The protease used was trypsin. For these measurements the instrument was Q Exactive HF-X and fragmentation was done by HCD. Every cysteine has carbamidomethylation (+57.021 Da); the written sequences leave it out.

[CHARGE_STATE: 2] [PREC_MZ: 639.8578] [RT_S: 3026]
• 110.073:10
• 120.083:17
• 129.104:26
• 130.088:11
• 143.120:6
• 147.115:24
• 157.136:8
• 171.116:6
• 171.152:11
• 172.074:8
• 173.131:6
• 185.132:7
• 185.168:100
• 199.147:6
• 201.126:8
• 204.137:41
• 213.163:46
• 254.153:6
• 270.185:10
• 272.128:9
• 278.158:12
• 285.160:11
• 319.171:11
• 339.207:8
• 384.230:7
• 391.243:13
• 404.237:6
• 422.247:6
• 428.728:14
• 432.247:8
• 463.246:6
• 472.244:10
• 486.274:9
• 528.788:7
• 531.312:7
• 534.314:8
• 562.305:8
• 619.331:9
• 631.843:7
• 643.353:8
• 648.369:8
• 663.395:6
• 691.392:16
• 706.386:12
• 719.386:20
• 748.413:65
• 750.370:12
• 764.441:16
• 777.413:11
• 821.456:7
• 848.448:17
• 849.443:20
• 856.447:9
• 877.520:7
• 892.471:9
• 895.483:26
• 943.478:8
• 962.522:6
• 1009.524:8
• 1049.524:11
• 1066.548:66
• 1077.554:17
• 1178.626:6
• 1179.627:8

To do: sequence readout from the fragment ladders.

Given a precursor m/z of 639.8578 and a charge of 2+, the neutral mass equals 1277.701 Da.

y series, C-terminal residue first, counted from water plus a proton (19.018):
y1 147.115: +128.097 = K
y2 278.158: +131.043 = M
y3 391.243: +113.085 = L/I
y(n) 691.392: +300.149 = a gap, not read here
y(n) 748.413: +57.021 = G
y(n) 895.483: +147.070 = F
y(n) 1009.524: +114.041 = N
y(n) 1066.548: +57.024 = G
y(n) 1179.627: +113.079 = L/I
From the last y ion to the intact peptide (MH+): 99.08 = V

b series | from N-terminus | start H+ (1.007):
b2 213.163: +212.156 = possibly L/I + V (order not shown)
b3 270.185: +57.022 = G
b4 384.230: +114.045 = N

The steps fix VLGNFG[300.149]LMK, where a mass stands for residues that they leave open. Any L could be I.

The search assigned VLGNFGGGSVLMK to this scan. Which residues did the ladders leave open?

300.149 = GGSV (calculated 300.143)
Calculated mass 1277.680 Da; observed 1277.701 Da.

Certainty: confident
Labelled peaks: 120.083 (Imm-F), 129.104 (y1-H2O+), 130.088 (y1-NH3+), 143.120 (LG-CO internal), 147.115 (y1+), 171.116 (LG internal), 172.074 (GN internal), 185.168 (a2+), 213.163 (b2+), 270.185 (b3+), 278.158 (y2+), 285.160 (LGN internal), 384.230 (b4+), 391.243 (y3+), 691.392 (y7+), 748.413 (y8+), 895.483 (y9+), 1009.524 (y10+), 1049.524 (y11-NH3+), 1066.548 (y11+), 1179.627 (y12+)